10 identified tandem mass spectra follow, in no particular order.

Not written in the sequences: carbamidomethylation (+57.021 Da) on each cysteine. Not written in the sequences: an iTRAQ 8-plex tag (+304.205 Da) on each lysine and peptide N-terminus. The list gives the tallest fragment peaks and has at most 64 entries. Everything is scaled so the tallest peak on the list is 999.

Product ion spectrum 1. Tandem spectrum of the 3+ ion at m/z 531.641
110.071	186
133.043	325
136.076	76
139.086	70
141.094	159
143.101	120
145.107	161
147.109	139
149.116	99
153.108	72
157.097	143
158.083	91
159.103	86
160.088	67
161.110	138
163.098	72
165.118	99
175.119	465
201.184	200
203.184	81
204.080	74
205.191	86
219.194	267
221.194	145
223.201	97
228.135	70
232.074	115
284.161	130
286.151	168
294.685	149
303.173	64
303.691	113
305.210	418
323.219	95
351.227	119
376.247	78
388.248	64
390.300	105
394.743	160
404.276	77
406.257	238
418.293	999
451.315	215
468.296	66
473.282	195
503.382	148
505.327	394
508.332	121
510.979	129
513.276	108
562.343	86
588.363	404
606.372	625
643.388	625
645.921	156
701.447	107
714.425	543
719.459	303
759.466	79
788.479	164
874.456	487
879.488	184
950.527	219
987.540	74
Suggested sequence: TVTLCALGGIQR 0.99
Calculated monoisotopic mass: 1591.9023 Da
Fragment matches: 133.043 imm. C(cam), 175.119 y1, 204.080 int CA-CO, 228.135 int LGG, 232.074 int CA, 286.151 y2-NH3, 303.173 y2, 305.210 intact tag, 406.257 b1, 473.282 y4, 505.327 b2, 513.276 y5-NH3, 588.363 b3-H2O, 606.372 b3, 643.388 y6, 701.447 b4-H2O, 714.425 y7, 719.459 b4, 874.456 y8, 879.488 b5, 950.527 b6, 987.540 y9

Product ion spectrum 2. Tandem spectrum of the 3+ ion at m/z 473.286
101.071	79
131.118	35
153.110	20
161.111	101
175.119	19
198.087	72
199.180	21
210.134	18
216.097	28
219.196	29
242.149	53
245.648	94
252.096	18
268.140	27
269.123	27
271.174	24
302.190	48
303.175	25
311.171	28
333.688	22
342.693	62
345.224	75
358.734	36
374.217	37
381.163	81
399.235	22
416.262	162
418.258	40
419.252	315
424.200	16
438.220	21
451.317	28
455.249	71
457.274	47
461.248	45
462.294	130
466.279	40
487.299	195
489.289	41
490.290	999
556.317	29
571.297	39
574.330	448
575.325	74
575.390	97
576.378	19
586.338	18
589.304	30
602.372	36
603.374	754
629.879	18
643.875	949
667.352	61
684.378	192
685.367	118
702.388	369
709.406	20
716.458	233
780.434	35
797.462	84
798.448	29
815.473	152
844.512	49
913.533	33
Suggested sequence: NALLQSAAGRL 0.99
Calculated monoisotopic mass: 1416.8356 Da
Fragment matches: 101.071 imm. Q, 198.087 int QS-H2O, 216.097 int QS, 242.149 int LQ, 271.174 y2-NH3, 342.693 y7-H2O 2+, 345.224 y3, 399.235 y4-NH3, 416.262 y4, 419.252 b1, 462.294 a2, 487.299 y5, 490.290 b2, 556.317 y6-H2O, 574.330 y6, 603.374 b3, 643.875 b10 2+, 684.378 y7-H2O, 685.367 y7-NH3, 702.388 y7, 716.458 b4, 797.462 y8-H2O, 798.448 y8-NH3, 815.473 y8, 844.512 b5, 913.533 b6-H2O

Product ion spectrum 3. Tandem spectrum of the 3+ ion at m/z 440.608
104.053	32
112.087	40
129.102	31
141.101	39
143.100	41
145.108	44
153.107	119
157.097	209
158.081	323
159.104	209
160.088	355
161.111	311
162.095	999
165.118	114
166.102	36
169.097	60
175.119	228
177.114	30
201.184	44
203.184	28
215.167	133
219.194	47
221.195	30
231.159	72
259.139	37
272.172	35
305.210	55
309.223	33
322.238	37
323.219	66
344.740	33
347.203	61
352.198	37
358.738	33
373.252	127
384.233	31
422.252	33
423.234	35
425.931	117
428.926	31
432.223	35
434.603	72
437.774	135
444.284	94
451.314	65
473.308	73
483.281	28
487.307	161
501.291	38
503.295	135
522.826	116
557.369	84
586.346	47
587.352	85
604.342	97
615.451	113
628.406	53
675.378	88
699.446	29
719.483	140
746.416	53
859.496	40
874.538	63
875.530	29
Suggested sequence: RLAATGVATR 0.99
Calculated monoisotopic mass: 1318.7988 Da
Fragment matches: 112.087 imm. R-NH3, 175.119 y1, 231.159 b1 2+, 259.139 y2-NH3, 305.210 intact tag, 323.219 b3 2+, 347.203 y3, 358.738 b4 2+, 434.603 parent-H2O 3+, 437.774 b6 2+, 487.307 b7 2+, 503.295 y5, 522.826 b8 2+, 557.369 b2-NH3, 604.342 y6, 628.406 b3-NH3, 675.378 y7, 699.446 b4-NH3, 746.416 y8, 859.496 y9, 874.538 b6

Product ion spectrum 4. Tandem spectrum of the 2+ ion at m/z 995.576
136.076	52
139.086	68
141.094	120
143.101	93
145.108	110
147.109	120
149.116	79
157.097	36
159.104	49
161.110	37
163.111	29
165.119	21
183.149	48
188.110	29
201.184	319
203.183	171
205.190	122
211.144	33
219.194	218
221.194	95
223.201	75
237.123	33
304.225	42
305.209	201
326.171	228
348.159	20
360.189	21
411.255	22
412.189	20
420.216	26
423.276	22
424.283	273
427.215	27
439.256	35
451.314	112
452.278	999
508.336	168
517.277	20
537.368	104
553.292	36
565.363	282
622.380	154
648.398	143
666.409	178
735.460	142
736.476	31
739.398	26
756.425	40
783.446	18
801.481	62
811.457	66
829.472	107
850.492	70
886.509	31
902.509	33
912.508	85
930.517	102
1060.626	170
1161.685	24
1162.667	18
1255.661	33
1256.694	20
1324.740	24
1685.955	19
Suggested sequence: FITYTPLDLNGK 0.99
Calculated monoisotopic mass: 1989.1396 Da
Fragment matches: 136.076 imm. Y, 183.149 int PL-CO, 211.144 int PL, 305.209 intact tag, 326.171 int PLD, 424.283 a1, 427.215 int TPLD, 439.256 int PLDL, 451.314 y1, 452.278 b1, 508.336 y2, 537.368 a2, 553.292 int PLDLN, 565.363 b2, 622.380 y3, 648.398 b3-H2O, 666.409 b3, 735.460 y4, 801.481 a4, 811.457 b4-H2O, 829.472 b4, 850.492 y5, 912.508 b5-H2O, 930.517 b5, 1060.626 y7, 1161.685 y8, 1324.740 y9

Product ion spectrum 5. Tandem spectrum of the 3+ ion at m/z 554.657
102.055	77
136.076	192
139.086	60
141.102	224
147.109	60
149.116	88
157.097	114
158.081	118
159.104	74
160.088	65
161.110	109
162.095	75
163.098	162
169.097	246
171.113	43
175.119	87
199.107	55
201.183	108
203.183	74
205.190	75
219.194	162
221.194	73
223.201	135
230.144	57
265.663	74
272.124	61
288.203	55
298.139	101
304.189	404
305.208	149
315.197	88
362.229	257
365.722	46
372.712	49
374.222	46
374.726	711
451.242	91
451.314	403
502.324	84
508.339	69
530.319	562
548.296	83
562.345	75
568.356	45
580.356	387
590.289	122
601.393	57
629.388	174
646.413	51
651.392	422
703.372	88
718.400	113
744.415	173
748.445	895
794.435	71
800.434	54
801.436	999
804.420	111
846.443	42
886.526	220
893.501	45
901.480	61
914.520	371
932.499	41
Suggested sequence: GPAVDGLPAEK 0.99
Calculated monoisotopic mass: 1660.9609 Da
Fragment matches: 102.055 imm. E, 141.102 int PA-CO, 169.097 int PA, 171.113 int AV, 272.124 int VDG, 298.139 int PAE, 305.208 intact tag, 362.229 b1, 365.722 y4-H2O 2+, 374.726 y4 2+, 451.314 y1, 502.324 a3, 530.319 b3, 562.345 y2-H2O, 580.356 y2, 601.393 a4, 629.388 b4, 651.392 y3, 744.415 b5, 748.445 y4, 801.436 b6, 886.526 a7, 914.520 b7

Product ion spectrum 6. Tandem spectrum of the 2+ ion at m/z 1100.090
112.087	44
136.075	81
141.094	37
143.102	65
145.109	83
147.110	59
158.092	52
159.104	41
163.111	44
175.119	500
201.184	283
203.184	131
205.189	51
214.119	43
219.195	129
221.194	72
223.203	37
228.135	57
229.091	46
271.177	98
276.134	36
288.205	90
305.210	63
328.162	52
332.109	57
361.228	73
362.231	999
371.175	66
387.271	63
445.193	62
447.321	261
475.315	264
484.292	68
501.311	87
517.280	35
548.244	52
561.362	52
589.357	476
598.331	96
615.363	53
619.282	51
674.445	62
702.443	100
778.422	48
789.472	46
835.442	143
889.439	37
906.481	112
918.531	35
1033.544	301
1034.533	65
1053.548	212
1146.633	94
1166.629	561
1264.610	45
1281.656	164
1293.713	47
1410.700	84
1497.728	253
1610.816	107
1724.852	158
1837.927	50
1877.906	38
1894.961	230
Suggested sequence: GINLSEDIFAGYNNVIR 0.99
Calculated monoisotopic mass: 2198.1638 Da
Fragment matches: 112.087 imm. R-NH3, 136.075 imm. Y, 158.092 y1-NH3, 175.119 y1, 214.119 int NV, 228.135 int IN, 229.091 int NN, 271.177 y2-NH3, 276.134 int FAG, 288.205 y2, 305.210 intact tag, 328.162 int NNV, 332.109 int SED, 362.231 b1, 387.271 y3, 445.193 int LSED, 447.321 a2, 475.315 b2, 484.292 y4-NH3, 501.311 y4, 561.362 a3, 589.357 b3, 598.331 y5-NH3, 615.363 y5, 674.445 a4, 702.443 b4, 778.422 y6, 789.472 b5, 835.442 y7, 889.439 y8-NH3, 906.481 y8, 918.531 b6, 1033.544 b7, 1053.548 y9, 1146.633 b8, 1166.629 y10, 1264.610 y11-NH3, 1281.656 y11, 1293.713 b9, 1410.700 y12, 1497.728 y13, 1610.816 y14, 1724.852 y15, 1837.927 y16, 1894.961 b15-NH3

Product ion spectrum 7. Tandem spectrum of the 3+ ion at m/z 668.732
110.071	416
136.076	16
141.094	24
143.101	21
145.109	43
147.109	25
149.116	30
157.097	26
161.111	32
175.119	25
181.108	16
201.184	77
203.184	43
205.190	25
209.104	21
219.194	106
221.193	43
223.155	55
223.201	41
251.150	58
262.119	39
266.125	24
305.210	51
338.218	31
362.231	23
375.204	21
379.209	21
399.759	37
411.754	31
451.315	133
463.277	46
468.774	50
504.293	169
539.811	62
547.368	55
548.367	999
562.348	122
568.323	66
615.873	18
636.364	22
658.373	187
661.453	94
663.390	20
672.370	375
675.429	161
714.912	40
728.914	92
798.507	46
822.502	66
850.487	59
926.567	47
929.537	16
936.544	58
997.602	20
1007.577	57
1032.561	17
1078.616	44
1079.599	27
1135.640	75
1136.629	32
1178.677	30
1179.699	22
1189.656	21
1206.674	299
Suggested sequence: GTVIFNAAGAHIPK 0.99
Calculated monoisotopic mass: 2003.1778 Da
Fragment matches: 110.071 imm. H, 181.108 int AH-CO, 209.104 int AH, 223.155 int HI-CO, 251.150 int HI, 262.119 int FN, 266.125 int GAH, 305.210 intact tag, 362.231 b1, 375.204 int IFN, 379.209 int GAHI, 399.759 y4 2+, 451.315 y1, 463.277 b2, 548.367 y2, 562.348 b3, 661.453 y3, 672.370 b11 2+, 675.429 b4, 728.914 b12 2+, 798.507 y4, 822.502 b5, 926.567 y6, 936.544 b6, 997.602 y7, 1007.577 b7, 1078.616 b8, 1135.640 b9, 1178.677 a10, 1189.656 b10-NH3, 1206.674 b10

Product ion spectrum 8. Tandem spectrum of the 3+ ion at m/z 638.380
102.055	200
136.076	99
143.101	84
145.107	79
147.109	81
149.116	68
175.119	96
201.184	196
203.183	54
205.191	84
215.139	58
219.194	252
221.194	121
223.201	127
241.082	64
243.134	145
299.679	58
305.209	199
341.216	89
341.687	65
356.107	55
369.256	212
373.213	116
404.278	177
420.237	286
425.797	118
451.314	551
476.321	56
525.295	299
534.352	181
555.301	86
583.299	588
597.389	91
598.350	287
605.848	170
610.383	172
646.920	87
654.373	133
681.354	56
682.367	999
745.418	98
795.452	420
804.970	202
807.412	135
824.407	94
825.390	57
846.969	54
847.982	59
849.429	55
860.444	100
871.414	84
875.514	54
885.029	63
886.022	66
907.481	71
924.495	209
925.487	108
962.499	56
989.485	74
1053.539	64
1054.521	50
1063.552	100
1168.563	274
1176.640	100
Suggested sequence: KLTLEVFQGNR 0.90
Calculated monoisotopic mass: 1912.1356 Da
Fragment matches: 102.055 imm. E, 175.119 y1, 305.209 intact tag, 369.256 b1 2+, 425.797 b2 2+, 476.321 b3 2+, 597.389 b5 2+, 646.920 b6 2+, 849.429 y7, 962.499 y8, 1063.552 y9, 1176.640 y10

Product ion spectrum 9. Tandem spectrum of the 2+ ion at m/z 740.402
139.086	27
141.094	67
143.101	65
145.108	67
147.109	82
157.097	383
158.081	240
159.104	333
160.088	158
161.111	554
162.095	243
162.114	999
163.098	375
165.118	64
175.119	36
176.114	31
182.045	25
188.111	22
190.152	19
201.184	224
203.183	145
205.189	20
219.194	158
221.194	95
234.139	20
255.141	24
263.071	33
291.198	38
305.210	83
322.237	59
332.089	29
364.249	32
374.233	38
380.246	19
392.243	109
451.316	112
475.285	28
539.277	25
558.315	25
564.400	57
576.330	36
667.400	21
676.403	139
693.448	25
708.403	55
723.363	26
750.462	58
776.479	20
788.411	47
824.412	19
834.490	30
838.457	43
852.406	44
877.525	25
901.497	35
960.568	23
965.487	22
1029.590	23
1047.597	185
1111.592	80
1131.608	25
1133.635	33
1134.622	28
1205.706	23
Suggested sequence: SM(+15.99)TM(+15.99)ELK 0.90
Calculated monoisotopic mass: 1478.7934 Da
Fragment matches: 305.210 intact tag, 364.249 a1, 392.243 b1, 451.316 y1, 539.277 b2, 564.400 y2, 576.330 b3-CH4SO, 693.448 y3, 708.403 parent-CH4SO 2+, 723.363 b4-CH4SO, 776.479 y4-CH4SO, 852.406 b5-CH4SO, 877.525 y5-CH4SO, 965.487 b6-CH4SO

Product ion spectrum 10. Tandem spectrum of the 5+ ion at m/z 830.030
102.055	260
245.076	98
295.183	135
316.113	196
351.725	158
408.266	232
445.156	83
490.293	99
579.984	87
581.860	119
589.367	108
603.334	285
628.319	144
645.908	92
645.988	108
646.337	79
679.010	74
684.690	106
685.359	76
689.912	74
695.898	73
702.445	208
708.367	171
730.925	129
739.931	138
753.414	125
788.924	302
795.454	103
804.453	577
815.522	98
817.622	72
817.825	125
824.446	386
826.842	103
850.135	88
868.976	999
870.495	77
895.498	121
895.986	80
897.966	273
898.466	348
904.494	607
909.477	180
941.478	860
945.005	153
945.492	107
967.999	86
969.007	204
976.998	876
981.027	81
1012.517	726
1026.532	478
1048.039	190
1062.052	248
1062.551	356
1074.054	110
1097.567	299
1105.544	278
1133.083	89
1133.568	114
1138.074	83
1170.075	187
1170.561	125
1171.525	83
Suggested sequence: NAVILPHLGASTEEAEDAAASM(+15.99)AADTIRDFLQTGAIR 0.99
Calculated monoisotopic mass: 4145.1006 Da
Fragment matches: 102.055 imm. E, 245.076 int ED, 316.113 int AED, 445.156 int EAED, 490.293 b2, 581.860 b8 2+, 589.367 b3, 645.908 b10 2+, 695.898 y12 2+, 702.445 b4, 730.925 b12-H2O 2+, 739.931 b12 2+, 753.414 y13 2+, 788.924 y14 2+, 795.454 b13-H2O 2+, 804.453 b13 2+, 815.522 b5, 824.446 y15 2+, 868.976 b14 2+, 895.498 b15-H2O 2+, 895.986 b15-NH3 2+, 897.966 y16 2+, 898.466 y16 2+ M+1, 904.494 b15 2+, 909.477 y17-CH4SO 2+, 941.478 y17 2+, 967.999 y18-H2O 2+, 969.007 b16 2+, 976.998 y18 2+, 1012.517 y19 2+, 1026.532 b17 2+, 1048.039 y20 2+, 1062.052 b18 2+, 1062.551 b18 2+ M+1, 1097.567 b19 2+, 1105.544 y21 2+, 1133.083 b20 2+, 1138.074 y22-CH4SO 2+, 1170.075 y22 2+

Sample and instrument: This one is from Phaeodactylum tricornutum. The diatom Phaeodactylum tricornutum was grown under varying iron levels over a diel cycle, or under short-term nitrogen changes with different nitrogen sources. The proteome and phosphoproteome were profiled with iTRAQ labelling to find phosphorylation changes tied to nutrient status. Enzymatic digestion was performed using trypsin. For these measurements the instrument was LTQ Orbitrap Velos.